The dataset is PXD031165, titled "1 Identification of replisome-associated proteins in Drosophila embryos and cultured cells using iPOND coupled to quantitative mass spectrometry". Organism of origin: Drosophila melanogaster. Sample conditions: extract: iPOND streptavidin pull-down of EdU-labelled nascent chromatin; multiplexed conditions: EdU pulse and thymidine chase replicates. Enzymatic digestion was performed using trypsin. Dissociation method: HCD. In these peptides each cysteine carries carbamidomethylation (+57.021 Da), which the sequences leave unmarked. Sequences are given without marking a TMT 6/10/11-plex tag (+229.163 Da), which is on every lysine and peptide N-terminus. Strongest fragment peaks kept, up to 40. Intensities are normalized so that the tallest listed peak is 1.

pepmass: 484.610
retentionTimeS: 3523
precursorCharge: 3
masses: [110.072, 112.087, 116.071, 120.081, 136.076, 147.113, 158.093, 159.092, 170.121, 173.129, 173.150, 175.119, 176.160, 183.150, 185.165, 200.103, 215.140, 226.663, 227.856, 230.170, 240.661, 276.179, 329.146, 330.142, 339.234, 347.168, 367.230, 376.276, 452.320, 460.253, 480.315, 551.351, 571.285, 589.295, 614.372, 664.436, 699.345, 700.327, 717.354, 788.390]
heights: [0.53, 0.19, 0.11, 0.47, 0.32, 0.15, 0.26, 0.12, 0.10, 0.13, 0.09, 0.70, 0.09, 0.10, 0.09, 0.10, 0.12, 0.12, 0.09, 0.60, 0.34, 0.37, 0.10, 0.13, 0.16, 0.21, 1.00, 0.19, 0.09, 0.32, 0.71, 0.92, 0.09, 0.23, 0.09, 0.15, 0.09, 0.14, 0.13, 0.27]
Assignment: HLAIAQELGDR
Match confidence: 99%
Close rivals: nothing close
Formula: C60[13C]4H107N18[15N]O19 | Calculated mass: 1450.8095 Da | Bond coverage: 9 of 10 | Taxon: Drosophila melanogaster | Precursor neutral mass: 1450.808 Da
Peak annotations: immonium H (110.072), immonium R-NH3 (112.087), y1-NH3+ (158.093), y1+ (175.119), internal AQ (200.103), intact tag (230.170), b2++ (240.661), b3++ (276.179), internal AQE (329.146), y3-NH3+ (330.142), a1+ (339.234), y3+ (347.168), b1+ (367.230), a2+ (452.320), y4+ (460.253), b2+ (480.315), b3+ (551.351), y5-H2O+ (571.285), y5+ (589.295), b4+ (664.436), y6-H2O+ (699.345), y6-NH3+ (700.327), y6+ (717.354), y7+ (788.390)